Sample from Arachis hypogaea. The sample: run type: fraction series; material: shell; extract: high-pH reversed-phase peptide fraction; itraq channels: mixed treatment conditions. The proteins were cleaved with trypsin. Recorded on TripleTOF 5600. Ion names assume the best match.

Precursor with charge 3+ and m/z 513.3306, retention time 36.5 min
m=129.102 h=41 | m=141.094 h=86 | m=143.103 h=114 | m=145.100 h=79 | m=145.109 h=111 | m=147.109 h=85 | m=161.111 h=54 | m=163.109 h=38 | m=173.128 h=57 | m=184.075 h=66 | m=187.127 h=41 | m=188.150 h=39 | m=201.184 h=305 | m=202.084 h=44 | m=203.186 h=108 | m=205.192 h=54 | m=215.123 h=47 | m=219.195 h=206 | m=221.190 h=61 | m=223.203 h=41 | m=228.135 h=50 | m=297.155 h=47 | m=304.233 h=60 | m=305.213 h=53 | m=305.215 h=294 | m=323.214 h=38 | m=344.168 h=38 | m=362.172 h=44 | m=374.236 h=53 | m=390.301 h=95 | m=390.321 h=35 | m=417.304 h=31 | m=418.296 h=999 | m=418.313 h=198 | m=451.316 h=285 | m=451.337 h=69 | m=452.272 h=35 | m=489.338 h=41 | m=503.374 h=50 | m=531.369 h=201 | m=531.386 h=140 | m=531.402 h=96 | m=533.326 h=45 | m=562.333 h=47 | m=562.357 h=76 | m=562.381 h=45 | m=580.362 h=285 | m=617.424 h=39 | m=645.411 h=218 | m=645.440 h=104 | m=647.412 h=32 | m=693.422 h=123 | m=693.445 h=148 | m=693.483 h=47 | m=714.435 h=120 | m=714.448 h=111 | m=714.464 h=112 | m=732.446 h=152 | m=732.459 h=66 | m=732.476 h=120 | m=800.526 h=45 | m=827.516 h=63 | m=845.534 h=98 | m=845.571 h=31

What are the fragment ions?
451.316 -> y1+; 580.362 -> y2+; 693.445 -> y3+; 374.236 -> y7+++; 418.296 -> b1+; 531.386 -> b2+; 732.459 -> b4+; 845.534 -> b5+; 562.357 -> y2-H2O+; 714.448 -> b4-H2O+; 827.516 -> b5-H2O+; 390.301 -> a1+; 617.424 -> a3+; 305.213 -> cleaved tag

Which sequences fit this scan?
1. [iTRAQ8plex]-LINSLLEK[iTRAQ8plex]: 0.99